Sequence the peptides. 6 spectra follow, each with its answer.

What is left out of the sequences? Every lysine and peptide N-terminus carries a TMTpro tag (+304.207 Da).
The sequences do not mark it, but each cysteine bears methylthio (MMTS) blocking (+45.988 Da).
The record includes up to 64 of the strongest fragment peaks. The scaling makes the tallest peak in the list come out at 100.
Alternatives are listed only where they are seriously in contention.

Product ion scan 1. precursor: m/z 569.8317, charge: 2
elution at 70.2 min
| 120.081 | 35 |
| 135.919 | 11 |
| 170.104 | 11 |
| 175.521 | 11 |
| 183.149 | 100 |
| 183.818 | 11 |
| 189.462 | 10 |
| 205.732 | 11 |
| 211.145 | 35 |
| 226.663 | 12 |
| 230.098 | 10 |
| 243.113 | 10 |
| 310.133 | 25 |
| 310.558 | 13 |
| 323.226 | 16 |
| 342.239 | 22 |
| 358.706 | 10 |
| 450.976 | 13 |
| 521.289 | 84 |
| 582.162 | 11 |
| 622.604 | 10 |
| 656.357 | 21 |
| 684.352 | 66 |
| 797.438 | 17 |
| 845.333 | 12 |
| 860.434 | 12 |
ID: TDYIPLL (strong)
Chemical formula: C48[13C]7H88N8[15N]2O15; Share of listed intensity explained: 35%; Backbone bonds with an ion: 3 of 6; Stretches of unproven order: T1-D2, P5-L7
Assigned peaks:
- y3 +PLL, 342.239
- b2 +TD, 521.289
- b3 +Y, 684.352
- b4 +I, 797.438
- a3, 656.357

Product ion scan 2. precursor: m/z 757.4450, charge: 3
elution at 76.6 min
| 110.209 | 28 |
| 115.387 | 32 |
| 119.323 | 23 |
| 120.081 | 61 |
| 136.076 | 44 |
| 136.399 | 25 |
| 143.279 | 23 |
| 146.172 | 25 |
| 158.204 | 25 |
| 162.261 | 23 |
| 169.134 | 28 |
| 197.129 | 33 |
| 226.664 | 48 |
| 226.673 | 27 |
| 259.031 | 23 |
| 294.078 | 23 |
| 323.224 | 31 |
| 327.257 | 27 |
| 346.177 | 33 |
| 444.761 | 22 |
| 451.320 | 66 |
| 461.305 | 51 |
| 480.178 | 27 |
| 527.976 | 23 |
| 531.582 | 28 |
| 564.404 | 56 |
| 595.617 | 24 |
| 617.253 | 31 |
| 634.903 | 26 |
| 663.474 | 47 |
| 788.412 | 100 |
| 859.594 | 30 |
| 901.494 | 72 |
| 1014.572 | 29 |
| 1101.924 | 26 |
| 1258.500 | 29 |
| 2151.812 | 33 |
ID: GVPDDLLYSFPVVIK (very strong)
Chemical formula: C96[13C]14H174N18[15N]4O28; Share of listed intensity explained: 47%; Backbone bonds with an ion: 8 of 14; Stretches of unproven order: G1-V2, P3-D5, Y8-F10, P11-V12
Assigned peaks:
- y1 +K, 451.320
- y2 +I, 564.404
- y3 +V, 663.474
- y5 +PV, 859.594
- b2 +GV, 461.305
- b5 +PDD, 788.412
- b6 +L, 901.494
- b7 +L, 1014.572
- int. VP-CO, 169.134
- int. VP, 197.129
- immonium F, 120.081
- immonium Y, 136.076

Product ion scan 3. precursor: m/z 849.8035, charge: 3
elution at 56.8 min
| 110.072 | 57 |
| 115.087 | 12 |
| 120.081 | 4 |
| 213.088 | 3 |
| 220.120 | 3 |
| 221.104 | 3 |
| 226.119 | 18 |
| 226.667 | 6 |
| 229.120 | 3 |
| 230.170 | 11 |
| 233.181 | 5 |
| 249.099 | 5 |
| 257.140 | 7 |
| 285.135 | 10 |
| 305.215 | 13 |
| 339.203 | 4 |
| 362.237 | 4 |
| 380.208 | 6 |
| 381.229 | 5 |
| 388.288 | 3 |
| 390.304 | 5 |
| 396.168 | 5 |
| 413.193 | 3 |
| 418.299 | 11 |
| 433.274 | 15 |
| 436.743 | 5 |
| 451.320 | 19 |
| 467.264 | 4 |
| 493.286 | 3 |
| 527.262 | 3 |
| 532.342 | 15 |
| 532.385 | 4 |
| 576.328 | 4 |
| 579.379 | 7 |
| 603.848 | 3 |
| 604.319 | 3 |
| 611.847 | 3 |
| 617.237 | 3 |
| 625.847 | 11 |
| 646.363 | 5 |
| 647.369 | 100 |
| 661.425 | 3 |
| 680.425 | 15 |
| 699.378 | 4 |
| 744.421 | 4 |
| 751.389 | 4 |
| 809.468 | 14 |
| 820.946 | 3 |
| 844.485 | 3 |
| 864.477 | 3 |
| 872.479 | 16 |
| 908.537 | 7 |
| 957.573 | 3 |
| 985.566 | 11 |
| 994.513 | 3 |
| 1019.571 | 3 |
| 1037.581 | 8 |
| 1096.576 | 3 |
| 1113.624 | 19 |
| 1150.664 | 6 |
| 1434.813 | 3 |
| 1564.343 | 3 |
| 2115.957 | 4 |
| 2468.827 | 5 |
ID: GAVDPQLQHFIEVETQK (very strong)
Chemical formula: C102[13C]14H185N25[15N]4O34; Share of listed intensity explained: 75%; Backbone bonds with an ion: 16 of 16; Stretches of unproven order: none
Assigned peaks:
- y1 +K, 451.320
- y2 +Q, 579.379
- y3 +T, 680.425
- y4 +E, 809.468
- y5 +V, 908.537
- y6 +E, 1037.581
- y7 +I, 1150.664
- b1 +G, 362.237
- b2 +A, 433.274
- b3 +V, 532.342
- b4 +D, 647.369
- b5 +P, 744.421
- b6 +Q, 872.479
- b7 +L, 985.566
- b8 +Q, 1113.624
- b9++ +H, 625.847
- b10++ +F, 699.378
- y6-H2O, 1019.571
- a6, 844.485
- a7, 957.573
- int. DP, 213.088
- int. PQ, 226.119
- int. EV, 229.120
- int. HF-CO, 257.140
- int. HF, 285.135
- int. PQL, 339.203
- int. QHF, 413.193
- int. PQLQ, 467.264
- int. HFIE, 527.262
- int. PQLQH, 604.319
- int. PQLQHF, 751.389
- immonium H, 110.072
- immonium F, 120.081
- tag ion, 305.215

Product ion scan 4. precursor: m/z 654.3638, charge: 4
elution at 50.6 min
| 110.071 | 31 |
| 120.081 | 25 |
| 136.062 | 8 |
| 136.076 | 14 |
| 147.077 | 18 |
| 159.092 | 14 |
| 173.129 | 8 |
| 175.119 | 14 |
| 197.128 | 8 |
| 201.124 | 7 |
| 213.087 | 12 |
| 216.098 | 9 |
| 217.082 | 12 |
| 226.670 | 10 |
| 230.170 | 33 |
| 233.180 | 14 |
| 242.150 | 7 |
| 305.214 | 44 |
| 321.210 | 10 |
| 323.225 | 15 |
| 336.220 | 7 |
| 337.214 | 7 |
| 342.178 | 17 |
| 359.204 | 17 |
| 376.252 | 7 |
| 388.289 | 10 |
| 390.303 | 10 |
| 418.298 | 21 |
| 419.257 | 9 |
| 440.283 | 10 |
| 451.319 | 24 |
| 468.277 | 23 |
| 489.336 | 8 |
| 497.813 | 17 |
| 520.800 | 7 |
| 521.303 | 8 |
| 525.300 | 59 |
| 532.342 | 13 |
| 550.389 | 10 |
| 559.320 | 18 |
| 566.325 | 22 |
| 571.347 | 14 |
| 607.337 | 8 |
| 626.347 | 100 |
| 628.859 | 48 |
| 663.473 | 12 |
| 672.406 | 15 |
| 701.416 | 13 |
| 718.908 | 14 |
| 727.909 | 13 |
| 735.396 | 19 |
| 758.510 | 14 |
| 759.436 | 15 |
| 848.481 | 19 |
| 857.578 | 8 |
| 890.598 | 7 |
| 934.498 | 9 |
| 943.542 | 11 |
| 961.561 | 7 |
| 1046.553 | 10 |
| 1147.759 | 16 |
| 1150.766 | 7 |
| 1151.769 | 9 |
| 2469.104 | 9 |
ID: QKEFDPTITDASLSLPSR at M+1 (very strong)
Chemical formula: C103[13C]14H191N25[15N]4O37; Share of listed intensity explained: 27%; Backbone bonds with an ion: 10 of 17; Stretches of unproven order: Q1-E3, P6-T7, T9-A11, S14-L15, P16-S17
Assigned peaks:
- y1 +R, 175.119
- y3 +PS, 359.204
- y5 +SL, 559.320
- y6 +L, 672.406
- y7 +S, 759.436
- y10 +TDA, 1046.553
- b3++ +QKE, 497.813
- b4++ +F, 571.347
- b5++ +D, 628.859
- b7++ +PT, 727.909
- y3-NH3, 342.178
- b7-H2O++, 718.908
- immonium F, 120.081
- tag ion, 305.214

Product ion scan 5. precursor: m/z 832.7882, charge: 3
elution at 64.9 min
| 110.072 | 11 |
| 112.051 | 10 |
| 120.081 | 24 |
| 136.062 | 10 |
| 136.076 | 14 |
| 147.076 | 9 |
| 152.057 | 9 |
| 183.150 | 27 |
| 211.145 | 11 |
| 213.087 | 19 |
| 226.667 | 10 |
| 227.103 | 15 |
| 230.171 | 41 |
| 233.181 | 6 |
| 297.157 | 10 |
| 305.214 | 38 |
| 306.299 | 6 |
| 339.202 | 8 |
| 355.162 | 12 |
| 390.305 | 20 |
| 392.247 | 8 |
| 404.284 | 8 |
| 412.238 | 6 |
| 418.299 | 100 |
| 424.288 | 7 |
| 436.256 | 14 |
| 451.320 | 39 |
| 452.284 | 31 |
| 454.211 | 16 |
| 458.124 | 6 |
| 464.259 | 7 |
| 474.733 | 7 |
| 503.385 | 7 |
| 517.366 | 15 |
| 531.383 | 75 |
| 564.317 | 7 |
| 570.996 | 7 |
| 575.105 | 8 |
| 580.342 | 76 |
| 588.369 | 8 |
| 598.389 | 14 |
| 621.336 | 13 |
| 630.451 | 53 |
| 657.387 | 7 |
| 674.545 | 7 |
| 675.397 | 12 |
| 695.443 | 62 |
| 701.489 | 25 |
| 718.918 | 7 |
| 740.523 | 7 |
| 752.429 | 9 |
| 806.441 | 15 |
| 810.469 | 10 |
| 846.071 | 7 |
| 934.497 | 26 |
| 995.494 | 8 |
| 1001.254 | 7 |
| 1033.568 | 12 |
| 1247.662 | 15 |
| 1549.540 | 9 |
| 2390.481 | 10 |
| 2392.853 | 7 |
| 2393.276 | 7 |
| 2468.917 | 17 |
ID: FQPEQVVDPIQTDPFK (very strong)
Chemical formula: C103[13C]14H180N22[15N]4O33; Share of listed intensity explained: 34%; Backbone bonds with an ion: 10 of 15; Stretches of unproven order: P3-E4, V7-D8, P9-T12
Assigned peaks:
- y1 +K, 451.320
- y2 +F, 598.389
- y3 +P, 695.443
- y4 +D, 810.469
- b1 +F, 452.284
- b2 +Q, 580.342
- b4 +PE, 806.441
- b5 +Q, 934.497
- b6 +V, 1033.568
- b8 +VD, 1247.662
- a1, 424.288
- int. PIQ, 339.202
- int. QPE, 355.162
- immonium F, 120.081
- tag ion, 305.214

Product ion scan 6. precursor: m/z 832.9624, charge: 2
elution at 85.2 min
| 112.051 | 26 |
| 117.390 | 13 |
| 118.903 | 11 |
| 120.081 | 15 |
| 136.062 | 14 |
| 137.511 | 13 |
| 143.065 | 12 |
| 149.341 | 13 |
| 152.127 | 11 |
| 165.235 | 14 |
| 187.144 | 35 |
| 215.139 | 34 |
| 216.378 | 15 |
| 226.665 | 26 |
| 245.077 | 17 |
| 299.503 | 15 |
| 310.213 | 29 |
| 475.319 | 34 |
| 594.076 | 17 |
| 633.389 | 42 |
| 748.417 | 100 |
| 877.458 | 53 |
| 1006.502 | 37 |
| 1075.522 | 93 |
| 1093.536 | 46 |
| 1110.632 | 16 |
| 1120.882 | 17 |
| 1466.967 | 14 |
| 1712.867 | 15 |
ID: GLGTDEESILTLL (very strong)
Chemical formula: C67[13C]7H126N14[15N]2O26; Share of listed intensity explained: 62%; Backbone bonds with an ion: 6 of 12; Stretches of unproven order: G1-L2, G3-T4, I9-L13
Assigned peaks:
- b2 +GL, 475.319
- b4 +GT, 633.389
- b5 +D, 748.417
- b6 +E, 877.458
- b7 +E, 1006.502
- b8 +S, 1093.536
- b8-H2O, 1075.522
- int. LT-CO, 187.144
- int. LT, 215.139
- int. DE, 245.077

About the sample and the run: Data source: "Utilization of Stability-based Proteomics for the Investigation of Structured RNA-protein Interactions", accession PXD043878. The sample derives from Homo sapiens. LNCaP nuclear lysates treated with RNA ligands; SPROX, TPP or triple helix pulldown; iFASP digestion, TMT 16-plex labelling, offline C18 cleanup; LC-MS/MS on Orbitrap Exploris 480. Sample conditions: strain: LNCaP; material: nuclear lysate. The proteins underwent trypsin digestion. Setup: Orbitrap Exploris 480, HCD.